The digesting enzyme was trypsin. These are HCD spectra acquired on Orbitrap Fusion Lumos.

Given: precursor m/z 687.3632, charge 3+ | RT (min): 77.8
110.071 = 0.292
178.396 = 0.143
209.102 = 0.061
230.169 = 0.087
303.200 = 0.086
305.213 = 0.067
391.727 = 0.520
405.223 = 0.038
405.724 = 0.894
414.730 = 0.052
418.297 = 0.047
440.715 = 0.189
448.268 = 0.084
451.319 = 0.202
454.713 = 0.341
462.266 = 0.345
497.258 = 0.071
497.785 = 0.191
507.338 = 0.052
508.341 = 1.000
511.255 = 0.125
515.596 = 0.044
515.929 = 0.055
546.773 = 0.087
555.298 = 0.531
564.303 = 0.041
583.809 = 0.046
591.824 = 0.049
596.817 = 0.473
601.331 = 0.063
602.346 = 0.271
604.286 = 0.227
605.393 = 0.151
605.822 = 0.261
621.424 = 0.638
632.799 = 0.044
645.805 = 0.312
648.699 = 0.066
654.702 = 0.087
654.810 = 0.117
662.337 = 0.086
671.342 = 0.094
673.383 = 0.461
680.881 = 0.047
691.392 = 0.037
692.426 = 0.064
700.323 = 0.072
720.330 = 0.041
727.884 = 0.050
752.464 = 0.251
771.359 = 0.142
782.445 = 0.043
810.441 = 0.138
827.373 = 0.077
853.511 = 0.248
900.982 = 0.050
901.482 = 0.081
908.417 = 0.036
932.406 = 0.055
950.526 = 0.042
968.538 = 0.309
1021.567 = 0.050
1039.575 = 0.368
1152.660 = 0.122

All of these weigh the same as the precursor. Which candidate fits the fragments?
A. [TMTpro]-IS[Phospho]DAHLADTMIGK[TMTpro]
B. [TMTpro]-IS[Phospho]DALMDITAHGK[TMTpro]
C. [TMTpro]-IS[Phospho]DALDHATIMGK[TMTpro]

A, i.e. [TMTpro]-IS[Phospho]DAHLADTMIGK[TMTpro]. The counts of b and y ions that match are 19 for A, 6 for B and 10 for C.

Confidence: 99%
Peak annotations:
imm H	110.071
int AH	209.102
cleaved tag	305.213
b5-H3PO4++	405.724
b1	418.297
y1	451.319
b5++	454.713
b6-H3PO4++	462.266
b7-H3PO4++	497.785
y2	508.341
b6++	511.255
b7++	546.773
b8-H3PO4++	555.298
b3-H3PO4	602.346
b8++	604.286
b9-H3PO4++	605.822
y3	621.424
b9-H2O++	645.805
prec-H3PO4+++	654.702
b9++	654.810
b10-H3PO4++	671.342
b4-H3PO4	673.383
y10++	680.881
b3	700.323
b10++	720.330
b11-H3PO4++	727.884
y4	752.464
b4	771.359
b5-H3PO4	810.441
y5	853.511
b5	908.417
y6-H2O	950.526
y6	968.538
y7-H2O	1021.567
y7	1039.575
y8	1152.660